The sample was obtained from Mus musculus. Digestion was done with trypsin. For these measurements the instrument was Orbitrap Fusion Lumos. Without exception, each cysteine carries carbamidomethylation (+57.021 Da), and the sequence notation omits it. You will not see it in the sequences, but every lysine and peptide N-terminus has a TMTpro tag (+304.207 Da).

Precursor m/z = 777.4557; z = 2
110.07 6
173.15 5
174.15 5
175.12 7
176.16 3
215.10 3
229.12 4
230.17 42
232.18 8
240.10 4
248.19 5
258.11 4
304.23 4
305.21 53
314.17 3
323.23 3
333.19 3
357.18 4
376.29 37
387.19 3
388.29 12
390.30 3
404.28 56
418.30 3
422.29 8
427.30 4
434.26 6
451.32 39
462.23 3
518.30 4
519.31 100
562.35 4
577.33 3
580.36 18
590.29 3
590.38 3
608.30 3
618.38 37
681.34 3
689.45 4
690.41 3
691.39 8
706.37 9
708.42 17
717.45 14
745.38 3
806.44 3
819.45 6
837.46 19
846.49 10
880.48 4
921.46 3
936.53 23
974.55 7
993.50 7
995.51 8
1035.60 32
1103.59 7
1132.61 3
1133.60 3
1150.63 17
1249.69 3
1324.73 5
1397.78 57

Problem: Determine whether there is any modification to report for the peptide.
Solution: Yes: deamidation on N2.

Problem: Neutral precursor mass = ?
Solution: Computed: 1552.897 Da. Method: (m/z − 1.00728) × 2.

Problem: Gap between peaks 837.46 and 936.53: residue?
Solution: With a residue mass of 99.07, valine (V) matches the gap of 99.07.

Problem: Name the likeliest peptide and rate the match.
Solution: VN(deam)VVEQEK
Certainty: 0.99
Alternatives: none found

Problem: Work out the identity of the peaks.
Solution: 215.10 = internal N(deam)V, 229.12 = internal VE, 240.10 = internal EQ-H2O, 258.11 = internal EQ, 305.21 = tag ion, 314.17 = internal N(deam)VV, 357.18 = internal VEQ, 376.29 = a1, 404.28 = b1, 451.32 = y1, 518.30 = y6^2+, 519.31 = b2, 562.35 = y2-H2O, 580.36 = y2, 590.38 = a3, 618.38 = b3, 689.45 = a4, 690.41 = y3-H2O, 691.39 = y3-NH3, 708.42 = y3, 717.45 = b4, 819.45 = y4-H2O, 837.46 = y4, 846.49 = b5, 936.53 = y5, 974.55 = b6, 1035.60 = y6, 1103.59 = b7, 1132.61 = y7-H2O, 1133.60 = y7-NH3, 1150.63 = y7

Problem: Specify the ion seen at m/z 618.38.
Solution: m/z 618.38 is assigned as b3, that is, the first 3 residues (VNV), charge 1+.

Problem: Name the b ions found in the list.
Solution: b1, b2, b3, b4, b5, b6 and b7.

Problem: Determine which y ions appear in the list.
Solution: y1, y2, y3, y4, y5, y6 and y7.

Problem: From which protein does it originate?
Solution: Alpha-enolase (Eno1, P17182), residues 82 to 89; number of other genes with the same peptide: 1.